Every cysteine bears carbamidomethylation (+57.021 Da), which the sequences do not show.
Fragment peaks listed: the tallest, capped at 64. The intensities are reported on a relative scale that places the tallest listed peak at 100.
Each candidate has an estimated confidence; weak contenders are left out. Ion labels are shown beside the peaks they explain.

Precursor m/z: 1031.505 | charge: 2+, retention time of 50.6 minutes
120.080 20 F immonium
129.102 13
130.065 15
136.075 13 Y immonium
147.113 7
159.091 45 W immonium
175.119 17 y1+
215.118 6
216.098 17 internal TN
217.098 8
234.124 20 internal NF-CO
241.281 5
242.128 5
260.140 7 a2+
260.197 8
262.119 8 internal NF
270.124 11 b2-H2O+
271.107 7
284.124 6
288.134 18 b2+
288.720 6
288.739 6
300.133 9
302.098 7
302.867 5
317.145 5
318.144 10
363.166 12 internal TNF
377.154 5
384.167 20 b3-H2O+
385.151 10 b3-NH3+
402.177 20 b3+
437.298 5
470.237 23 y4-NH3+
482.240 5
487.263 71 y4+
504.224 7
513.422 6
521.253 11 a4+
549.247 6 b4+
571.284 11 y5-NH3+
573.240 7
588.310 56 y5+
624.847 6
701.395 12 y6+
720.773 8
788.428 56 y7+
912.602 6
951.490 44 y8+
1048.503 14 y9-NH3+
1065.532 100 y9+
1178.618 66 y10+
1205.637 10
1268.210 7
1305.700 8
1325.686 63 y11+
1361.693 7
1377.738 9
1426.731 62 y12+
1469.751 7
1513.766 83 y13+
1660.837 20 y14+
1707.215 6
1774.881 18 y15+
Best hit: WTNFSTFINYSITPNTR (99%)
Mods: none | Calculated monoisotopic mass: 2060.9956 Da | Share of listed intensity explained: 80% | Cleavages seen: 13 of 16 | Observed mass: 2060.995 Da | Order taken from the database: W1-T2, P14-T16

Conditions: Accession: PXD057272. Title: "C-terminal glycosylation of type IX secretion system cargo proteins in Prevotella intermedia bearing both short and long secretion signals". Sample origin: Prevotella intermedia ATCC 25611 = DSM 20706. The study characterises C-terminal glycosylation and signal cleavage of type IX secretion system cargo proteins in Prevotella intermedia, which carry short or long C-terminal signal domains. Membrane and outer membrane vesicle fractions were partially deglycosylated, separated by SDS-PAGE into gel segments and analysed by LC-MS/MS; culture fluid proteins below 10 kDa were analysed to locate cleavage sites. The digest was prepared with trypsin. Instrument | Orbitrap Fusion Lumos.